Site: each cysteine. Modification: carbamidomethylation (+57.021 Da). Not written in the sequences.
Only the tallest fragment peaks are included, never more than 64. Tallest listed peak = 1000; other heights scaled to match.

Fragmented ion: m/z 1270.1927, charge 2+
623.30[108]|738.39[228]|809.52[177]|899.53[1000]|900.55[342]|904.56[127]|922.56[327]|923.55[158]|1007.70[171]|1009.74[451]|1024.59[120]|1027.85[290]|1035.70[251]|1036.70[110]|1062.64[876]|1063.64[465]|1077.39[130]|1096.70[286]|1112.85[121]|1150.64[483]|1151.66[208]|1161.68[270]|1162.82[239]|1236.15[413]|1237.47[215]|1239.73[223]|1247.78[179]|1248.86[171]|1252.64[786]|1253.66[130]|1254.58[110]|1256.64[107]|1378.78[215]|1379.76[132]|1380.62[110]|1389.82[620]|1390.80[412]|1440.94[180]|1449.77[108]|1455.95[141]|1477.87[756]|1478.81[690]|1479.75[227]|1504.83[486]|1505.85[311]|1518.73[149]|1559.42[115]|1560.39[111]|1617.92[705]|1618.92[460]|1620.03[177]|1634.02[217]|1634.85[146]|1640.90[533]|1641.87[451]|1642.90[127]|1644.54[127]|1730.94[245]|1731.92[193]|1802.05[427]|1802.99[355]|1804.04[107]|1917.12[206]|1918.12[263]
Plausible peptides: {"TLTAVHDAILDDLVYPTEIVGKR": "99%"}
Modifications: none
Mass error: +0.6 ppm
Matched intensity: 72%
Bond coverage: 12 of 22
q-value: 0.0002
Species: Chlamydomonas reinhardtii
Precursor neutral mass: 2538.371 Da
Labelled peaks: y8 (899.53) | y9 (1062.64) | b14 (1477.87) | y14 (1617.92) | b14 M+1 (1478.81) | y12 (1389.82) | b15 (1640.90) | y13 (1504.83) | b11 (1150.64) | y9 M+1 (1063.64) | y14 M+1 (1618.92) | b15 M+1 (1641.87) | y16 (1802.05) | y12 M+1 (1390.80) | y16 M+1 (1802.99) | y8 M+1 (900.55) | b9 (922.56) | y13 M+1 (1505.85) | y18^2+ (1027.85) | y10 (1161.68) | y17 M+1 (1918.12) | b10 (1035.70) | y15 (1730.94) | y10 M+1 (1162.82) | b7 (738.39) | b13 (1378.78) | b11 M+1 (1151.66) | y17 (1917.12) | y15 M+1 (1731.92) | b8 or y14^2+ (809.52) | a10 (1007.70) | b9 M+1 (923.55) | b13 M+1 (1379.76) | y19^2+ (1077.39) | b9-H2O (904.56) | y20^2+ (1112.85) | b10 M+1 (1036.70) | b6 (623.30)

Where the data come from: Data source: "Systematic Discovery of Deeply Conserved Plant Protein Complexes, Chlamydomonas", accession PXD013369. Species: Chlamydomonas reinhardtii. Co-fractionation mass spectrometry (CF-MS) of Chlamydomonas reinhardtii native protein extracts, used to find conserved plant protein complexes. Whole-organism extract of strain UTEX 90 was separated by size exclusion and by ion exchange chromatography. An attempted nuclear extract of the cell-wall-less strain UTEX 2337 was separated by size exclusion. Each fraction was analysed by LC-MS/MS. Recorded for this sample: run type: fraction series; material: whole cells; fraction: 50. Proteins were digested with trypsin. How were the ions fragmented? By CID. Fragments were measured at unit resolution, so match them within 0.5 m/z.